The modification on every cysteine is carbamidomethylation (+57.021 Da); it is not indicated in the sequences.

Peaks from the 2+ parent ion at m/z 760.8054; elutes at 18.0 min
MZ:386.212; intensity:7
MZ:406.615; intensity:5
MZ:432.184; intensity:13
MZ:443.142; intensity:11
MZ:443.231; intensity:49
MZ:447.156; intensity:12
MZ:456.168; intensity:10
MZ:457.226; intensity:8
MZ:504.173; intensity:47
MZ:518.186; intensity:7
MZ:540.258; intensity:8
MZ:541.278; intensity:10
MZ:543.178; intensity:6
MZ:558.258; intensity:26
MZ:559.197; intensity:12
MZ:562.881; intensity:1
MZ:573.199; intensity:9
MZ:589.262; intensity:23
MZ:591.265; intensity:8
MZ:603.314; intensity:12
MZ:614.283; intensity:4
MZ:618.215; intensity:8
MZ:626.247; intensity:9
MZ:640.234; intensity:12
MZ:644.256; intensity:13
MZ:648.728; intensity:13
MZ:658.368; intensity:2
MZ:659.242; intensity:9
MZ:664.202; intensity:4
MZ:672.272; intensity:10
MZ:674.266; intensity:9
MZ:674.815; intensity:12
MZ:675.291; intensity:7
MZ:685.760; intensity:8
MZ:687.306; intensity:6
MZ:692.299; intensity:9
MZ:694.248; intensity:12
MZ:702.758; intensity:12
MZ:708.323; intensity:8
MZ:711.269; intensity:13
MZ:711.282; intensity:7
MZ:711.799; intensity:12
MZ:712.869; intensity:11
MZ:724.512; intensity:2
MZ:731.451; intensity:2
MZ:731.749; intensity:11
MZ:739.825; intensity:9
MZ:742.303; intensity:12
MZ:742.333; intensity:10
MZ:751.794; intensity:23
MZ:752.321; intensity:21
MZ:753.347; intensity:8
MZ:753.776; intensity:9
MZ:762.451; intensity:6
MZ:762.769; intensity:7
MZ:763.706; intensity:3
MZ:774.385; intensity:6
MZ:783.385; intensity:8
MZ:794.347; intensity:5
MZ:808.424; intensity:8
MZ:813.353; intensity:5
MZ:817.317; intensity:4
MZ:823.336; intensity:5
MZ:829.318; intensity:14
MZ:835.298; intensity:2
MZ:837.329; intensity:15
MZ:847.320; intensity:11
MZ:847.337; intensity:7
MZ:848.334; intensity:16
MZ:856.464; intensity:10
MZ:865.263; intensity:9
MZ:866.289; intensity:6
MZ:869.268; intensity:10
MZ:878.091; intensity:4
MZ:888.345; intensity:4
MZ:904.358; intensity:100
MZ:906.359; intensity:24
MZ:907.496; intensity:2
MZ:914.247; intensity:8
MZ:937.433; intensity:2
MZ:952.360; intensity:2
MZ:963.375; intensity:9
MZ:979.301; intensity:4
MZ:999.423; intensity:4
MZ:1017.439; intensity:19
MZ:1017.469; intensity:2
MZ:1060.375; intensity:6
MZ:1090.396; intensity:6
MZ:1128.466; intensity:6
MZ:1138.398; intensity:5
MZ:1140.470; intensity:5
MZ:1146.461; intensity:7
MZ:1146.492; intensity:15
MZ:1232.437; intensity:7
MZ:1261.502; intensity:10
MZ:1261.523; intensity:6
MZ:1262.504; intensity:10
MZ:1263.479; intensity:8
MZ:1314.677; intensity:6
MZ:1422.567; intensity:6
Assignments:
y4 386.212
y5 +G 443.231
y6 +N[Deamidated] 558.258
y7 +E 687.306
y8 +C 847.337
y9 +G 904.358
y10 +L 1017.439
y11 +E 1146.492
y12 +D 1261.502
y13++ +C 711.269
b4 504.173
b6 +LG 674.266
b11 1232.437
y8-H2O 829.318
y10-H2O 999.423
y11-H2O 1128.466
y13-NH3++ 702.758
b9-H2O 1060.375
p-H2O++ 751.794
int CDEL 518.186
y12 M+1 1262.504
Candidate peptides:
* VCDELGCEN[Deamidated]GPGGR (99%)
Cleavages seen: 11 of 13
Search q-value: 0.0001
Protein match: ATP-dependent RNA helicase DHX29 (DHX29, Q7Z478)
Position in protein: 642-655
Organism: Homo sapiens
Precursor neutral mass: 1519.596 Da
Residues the ladder does not order: G12-R14

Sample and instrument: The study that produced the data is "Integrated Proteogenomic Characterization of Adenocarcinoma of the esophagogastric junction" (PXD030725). This sample is of Homo sapiens origin. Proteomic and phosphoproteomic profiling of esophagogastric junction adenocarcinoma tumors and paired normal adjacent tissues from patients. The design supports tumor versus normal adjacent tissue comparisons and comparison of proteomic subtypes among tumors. Conditions of this sample: material: esophagogastric junction tissue. The enzyme used for digestion was trypsin. Source instrument: autoflex.